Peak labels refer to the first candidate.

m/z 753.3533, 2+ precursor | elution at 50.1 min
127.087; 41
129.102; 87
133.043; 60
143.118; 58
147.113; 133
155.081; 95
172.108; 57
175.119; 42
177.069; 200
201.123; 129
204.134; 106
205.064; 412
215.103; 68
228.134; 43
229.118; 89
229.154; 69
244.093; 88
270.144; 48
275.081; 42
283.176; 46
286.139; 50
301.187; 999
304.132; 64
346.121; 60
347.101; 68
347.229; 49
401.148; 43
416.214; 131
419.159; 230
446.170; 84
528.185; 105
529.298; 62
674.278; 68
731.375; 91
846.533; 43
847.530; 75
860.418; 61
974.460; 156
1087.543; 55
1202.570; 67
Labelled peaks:
| m/z | ion |
|---|---|
| 147.113 | y1+ +K |
| 204.134 | y2+ +G |
| 301.187 | y3+ +P |
| 416.214 | y4+ +D |
| 529.298 | y5+ +L |
| 731.375 | y7+ +CV |
| 860.418 | y8+ +E |
| 974.460 | y9+ +N |
| 1087.543 | y10+ +I |
| 1202.570 | y11+ +D |
| 205.064 | b2+ +TC |
| 304.132 | b3+ +V |
| 419.159 | b4+ +D |
| 129.102 | y1-H2O+ |
| 283.176 | y3-H2O+ |
| 401.148 | b4-H2O+ |
| 177.069 | a2+ |
| 127.087 | int PG-CO |
| 155.081 | int PG |
| 201.123 | int DI-CO |
| 215.103 | int VD |
| 228.134 | int IN |
| 229.118 | int DI |
| 244.093 | int NE |
| 347.101 | int NEC |
| 446.170 | int NECV |
Best candidate: TCVDINECVLDPGK, probability 99%
PTMs: none
Chemical formula: C62H104N16O23S2
Precursor error: +1.2 ppm
Intensity explained: 82%
Backbone bonds with an ion: 11 of 13
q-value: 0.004
From protein: Fibrillin-1 (Fbn1, Q61554)
Position in protein: 1972-1985
Taxon: Mus musculus
Measured neutral mass: 1504.692 Da

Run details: Material from Mus musculus was analysed. Recorded for this sample: treatment: pulsed SILAC heavy lysine diet. Digestion was done with trypsin. For these spectra the fragmentation method was HCD.